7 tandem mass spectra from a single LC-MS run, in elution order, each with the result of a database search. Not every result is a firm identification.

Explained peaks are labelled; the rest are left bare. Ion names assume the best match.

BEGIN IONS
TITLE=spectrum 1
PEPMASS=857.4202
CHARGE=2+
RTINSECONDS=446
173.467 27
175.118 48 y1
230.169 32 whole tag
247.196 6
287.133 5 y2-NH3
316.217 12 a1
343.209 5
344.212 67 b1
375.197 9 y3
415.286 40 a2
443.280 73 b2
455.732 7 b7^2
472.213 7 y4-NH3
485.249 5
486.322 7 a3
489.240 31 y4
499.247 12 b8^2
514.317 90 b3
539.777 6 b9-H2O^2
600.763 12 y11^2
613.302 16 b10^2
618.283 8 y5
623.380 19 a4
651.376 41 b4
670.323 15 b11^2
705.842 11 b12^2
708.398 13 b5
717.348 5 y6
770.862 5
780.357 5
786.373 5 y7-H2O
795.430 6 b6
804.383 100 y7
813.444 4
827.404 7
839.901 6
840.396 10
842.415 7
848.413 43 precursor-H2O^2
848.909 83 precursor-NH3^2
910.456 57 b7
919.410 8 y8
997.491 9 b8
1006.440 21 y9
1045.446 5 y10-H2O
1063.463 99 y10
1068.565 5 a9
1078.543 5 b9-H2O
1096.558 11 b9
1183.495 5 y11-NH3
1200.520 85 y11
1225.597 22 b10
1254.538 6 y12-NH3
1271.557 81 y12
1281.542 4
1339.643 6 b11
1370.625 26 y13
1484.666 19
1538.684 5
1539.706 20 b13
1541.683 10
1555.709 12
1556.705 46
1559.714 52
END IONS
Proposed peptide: [TMT6plex]-NVAHGSDSVENAER
Confidence: 0.99
Runners-up: none

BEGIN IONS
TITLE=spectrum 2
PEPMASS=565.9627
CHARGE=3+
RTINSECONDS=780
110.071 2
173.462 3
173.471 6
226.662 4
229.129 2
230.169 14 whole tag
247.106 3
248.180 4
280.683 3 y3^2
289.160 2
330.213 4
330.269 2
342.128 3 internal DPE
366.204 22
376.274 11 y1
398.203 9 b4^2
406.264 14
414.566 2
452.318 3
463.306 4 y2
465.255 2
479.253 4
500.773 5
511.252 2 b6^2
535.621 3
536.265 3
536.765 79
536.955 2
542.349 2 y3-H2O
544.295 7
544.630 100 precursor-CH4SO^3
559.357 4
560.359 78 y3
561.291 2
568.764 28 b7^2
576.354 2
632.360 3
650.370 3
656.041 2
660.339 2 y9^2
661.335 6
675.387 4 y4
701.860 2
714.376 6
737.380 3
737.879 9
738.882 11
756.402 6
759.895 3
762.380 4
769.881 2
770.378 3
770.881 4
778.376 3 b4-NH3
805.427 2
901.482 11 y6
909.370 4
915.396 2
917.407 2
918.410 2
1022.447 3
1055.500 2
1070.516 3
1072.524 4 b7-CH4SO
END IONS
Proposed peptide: [TMT6plex]-M[Oxidation]FRDPEDPSK[TMT6plex]
Confidence: 0.99
Runners-up: none

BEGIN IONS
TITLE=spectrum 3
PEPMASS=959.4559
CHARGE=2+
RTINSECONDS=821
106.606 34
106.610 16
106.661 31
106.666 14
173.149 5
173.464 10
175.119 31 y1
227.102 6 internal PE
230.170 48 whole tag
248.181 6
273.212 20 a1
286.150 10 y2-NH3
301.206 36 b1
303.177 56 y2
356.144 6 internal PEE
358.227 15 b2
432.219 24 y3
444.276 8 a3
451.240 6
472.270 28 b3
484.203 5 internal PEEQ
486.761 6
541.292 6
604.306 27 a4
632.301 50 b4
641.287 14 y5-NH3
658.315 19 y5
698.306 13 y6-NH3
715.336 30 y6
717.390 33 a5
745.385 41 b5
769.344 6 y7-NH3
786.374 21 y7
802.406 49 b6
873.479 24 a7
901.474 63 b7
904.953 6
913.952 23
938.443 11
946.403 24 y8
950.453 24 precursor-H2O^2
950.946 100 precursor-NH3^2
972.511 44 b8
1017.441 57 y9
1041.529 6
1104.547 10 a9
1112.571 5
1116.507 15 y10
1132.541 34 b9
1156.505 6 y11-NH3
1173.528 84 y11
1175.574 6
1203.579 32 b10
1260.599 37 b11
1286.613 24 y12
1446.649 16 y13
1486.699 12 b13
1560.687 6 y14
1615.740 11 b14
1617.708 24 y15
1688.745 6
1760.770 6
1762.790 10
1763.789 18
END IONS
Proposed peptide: [TMT6plex]-AGNC[Carbamidomethyl]IGVAC[Carbamidomethyl]AGPEEQR
Confidence: 0.99
Runners-up: none

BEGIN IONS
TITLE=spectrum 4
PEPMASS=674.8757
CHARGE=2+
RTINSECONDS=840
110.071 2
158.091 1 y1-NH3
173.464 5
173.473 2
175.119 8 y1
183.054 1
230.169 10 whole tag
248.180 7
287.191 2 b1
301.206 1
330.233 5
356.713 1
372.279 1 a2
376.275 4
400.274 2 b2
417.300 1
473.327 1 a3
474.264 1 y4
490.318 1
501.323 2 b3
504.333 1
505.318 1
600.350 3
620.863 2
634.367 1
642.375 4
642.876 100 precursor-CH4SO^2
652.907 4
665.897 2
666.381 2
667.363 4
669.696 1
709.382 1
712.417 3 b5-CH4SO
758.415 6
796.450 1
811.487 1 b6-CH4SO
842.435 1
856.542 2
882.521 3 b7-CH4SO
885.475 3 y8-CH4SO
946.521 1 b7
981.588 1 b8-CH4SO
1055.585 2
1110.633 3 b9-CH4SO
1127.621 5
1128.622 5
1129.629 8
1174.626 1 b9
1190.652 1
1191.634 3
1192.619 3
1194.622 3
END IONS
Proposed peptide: [TMT6plex]-GLTM[Oxidation]QVAVER
Confidence: 0.90
Runners-up: none

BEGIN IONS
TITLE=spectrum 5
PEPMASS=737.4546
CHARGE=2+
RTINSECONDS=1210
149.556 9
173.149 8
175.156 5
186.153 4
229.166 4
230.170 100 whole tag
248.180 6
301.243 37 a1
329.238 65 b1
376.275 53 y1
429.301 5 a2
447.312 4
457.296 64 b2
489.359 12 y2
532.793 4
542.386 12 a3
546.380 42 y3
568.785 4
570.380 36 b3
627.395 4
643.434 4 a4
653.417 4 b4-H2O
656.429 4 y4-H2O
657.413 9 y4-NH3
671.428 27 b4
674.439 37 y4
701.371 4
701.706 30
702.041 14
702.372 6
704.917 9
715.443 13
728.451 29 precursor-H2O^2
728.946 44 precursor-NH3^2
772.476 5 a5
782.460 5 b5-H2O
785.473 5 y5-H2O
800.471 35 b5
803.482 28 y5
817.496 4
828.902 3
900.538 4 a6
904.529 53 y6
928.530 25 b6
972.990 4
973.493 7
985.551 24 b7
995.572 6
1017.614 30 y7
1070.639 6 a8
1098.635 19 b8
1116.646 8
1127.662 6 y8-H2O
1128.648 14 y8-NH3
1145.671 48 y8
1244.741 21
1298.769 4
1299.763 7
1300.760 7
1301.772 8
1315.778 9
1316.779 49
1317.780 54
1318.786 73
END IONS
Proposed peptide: [TMT6plex]-VQLTEQGLK[TMT6plex]
Confidence: 0.99
Runners-up: none

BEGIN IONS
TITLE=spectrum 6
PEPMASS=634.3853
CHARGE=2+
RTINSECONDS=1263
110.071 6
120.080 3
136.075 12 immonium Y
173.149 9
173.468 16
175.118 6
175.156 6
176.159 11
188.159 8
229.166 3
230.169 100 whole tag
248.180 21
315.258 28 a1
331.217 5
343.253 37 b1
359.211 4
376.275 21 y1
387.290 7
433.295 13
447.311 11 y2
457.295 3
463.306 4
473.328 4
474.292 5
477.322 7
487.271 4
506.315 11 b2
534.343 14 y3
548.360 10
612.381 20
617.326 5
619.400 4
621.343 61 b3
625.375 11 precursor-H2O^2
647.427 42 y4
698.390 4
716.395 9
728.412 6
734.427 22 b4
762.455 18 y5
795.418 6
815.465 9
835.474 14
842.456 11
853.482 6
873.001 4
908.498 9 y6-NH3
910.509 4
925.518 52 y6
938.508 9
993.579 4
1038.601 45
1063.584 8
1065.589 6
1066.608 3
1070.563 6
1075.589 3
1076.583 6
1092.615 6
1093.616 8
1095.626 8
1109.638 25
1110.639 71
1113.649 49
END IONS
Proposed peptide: [TMT6plex]-LYDISAK[TMT6plex]
Confidence: 0.55
Runners-up: [TMT6plex]-LYDSIAK[TMT6plex] - 0.20
These differ by one swap of neighbours.

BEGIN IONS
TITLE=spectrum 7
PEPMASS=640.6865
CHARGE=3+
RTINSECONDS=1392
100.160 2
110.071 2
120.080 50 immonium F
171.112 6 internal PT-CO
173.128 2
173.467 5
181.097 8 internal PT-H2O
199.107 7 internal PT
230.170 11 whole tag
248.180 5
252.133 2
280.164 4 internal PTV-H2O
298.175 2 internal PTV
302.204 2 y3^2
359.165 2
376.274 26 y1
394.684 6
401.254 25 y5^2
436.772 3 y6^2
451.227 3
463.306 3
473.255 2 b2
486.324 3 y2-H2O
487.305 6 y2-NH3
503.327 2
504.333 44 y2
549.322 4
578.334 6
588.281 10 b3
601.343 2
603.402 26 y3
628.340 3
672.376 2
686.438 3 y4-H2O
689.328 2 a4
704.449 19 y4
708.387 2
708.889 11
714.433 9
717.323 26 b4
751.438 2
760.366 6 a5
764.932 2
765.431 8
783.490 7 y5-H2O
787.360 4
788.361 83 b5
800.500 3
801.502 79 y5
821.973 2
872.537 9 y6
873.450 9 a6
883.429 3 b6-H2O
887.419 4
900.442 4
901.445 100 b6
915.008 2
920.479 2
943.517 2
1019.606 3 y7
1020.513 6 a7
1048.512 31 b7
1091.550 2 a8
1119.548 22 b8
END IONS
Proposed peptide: [TMT6plex]-NEDEALFAPTVQK[TMT6plex]
Confidence: 0.99
Runners-up: none

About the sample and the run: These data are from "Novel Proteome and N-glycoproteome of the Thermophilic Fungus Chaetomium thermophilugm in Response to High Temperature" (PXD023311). Sample: Thermochaetoides thermophila. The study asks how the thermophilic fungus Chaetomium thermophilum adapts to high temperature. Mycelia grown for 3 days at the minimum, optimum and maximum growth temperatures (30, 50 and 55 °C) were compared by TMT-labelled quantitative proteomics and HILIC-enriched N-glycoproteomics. Recorded for this sample: strain: CGMCC 3.17990; material: mycelium; medium: CCM medium; time: 3 days growth; temperature: 30, 50 and 55 °C mixed in one TMT set; fraction: 9. enzyme=trypsin. Fragmentation: HCD; instrument: Q Exactive Plus.